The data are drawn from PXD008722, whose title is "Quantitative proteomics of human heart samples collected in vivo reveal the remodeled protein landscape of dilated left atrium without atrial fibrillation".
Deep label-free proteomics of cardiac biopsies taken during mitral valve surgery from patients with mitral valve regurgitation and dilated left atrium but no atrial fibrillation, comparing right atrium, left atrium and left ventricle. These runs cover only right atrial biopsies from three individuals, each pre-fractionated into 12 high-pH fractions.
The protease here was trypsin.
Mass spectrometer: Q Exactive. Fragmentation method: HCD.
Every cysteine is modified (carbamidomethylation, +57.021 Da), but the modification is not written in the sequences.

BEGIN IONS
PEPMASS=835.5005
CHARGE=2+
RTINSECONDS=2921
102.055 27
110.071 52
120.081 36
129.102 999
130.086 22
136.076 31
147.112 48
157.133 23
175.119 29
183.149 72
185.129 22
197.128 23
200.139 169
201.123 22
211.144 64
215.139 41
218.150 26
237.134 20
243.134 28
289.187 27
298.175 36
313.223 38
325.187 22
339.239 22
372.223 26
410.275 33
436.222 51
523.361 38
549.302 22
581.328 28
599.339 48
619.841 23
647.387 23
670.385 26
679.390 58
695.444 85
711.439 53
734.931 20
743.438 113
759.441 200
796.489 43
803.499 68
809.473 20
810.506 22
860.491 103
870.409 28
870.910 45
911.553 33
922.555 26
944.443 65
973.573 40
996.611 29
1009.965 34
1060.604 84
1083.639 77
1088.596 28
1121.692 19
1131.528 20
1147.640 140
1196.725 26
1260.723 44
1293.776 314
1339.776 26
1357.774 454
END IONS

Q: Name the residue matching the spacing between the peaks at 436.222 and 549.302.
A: Delta = 113.080; match: leucine or isoleucine (L/I) (residue mass 113.084).

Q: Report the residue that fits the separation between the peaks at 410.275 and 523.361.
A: A gap of 113.086 fits leucine or isoleucine (L/I), residue mass 113.084.

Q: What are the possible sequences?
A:
- LAKPLSSLTPLIM(ox)AAK (prob. 0.99)

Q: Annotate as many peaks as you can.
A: 147.112: y1 +K; 218.150: y2 +A; 289.187: y3 +A; 436.222: y4 +M(ox); 549.302: y5 +I; 759.441: y7 +PL; 860.491: y8 +T; 973.573: y9 +L; 1060.604: y10 +S; 1147.640: y11 +S; 1260.723: y12 +L; 1357.774: y13 +P; 679.390: y13^2; 743.438: y14^2 +K; 185.129: b2 +LA; 313.223: b3 +K; 410.275: b4 +P; 523.361: b5 +L; 810.506: b8 +SSL; 911.553: b9 +T; 1121.692: b11 +PL; 129.102: y1-H2O; 130.086: y1-NH3; 200.139: y2-H2O; 201.123: y2-NH3; 372.223: y4-CH4SO; 695.444: y7-CH4SO; 796.489: y8-CH4SO; 996.611: y10-CH4SO; 1083.639: y11-CH4SO; 1196.725: y12-CH4SO; 1293.776: y13-CH4SO; 670.385: y13-H2O^2; 711.439: y14-CH4SO^2; 734.931: y14-NH3^2; 157.133: a2; 803.499: precursor-CH4SO^2; 298.175: int. PLS; 339.239: int. KPL; 599.339: int. PLSSLT

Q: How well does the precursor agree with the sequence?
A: The m/z calculates to 835.4997, so the error is +1.0 ppm.

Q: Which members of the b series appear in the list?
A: b2, b3, b4, b5, b8, b9 and b11.

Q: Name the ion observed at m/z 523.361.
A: That's b5 at m/z 523.361, in other words the first 5 residues (LAKPL), charge 1+.

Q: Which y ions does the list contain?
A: y1, y2, y3, y4, y5, y7, y8, y9, y10, y11, y12, y13 and y14.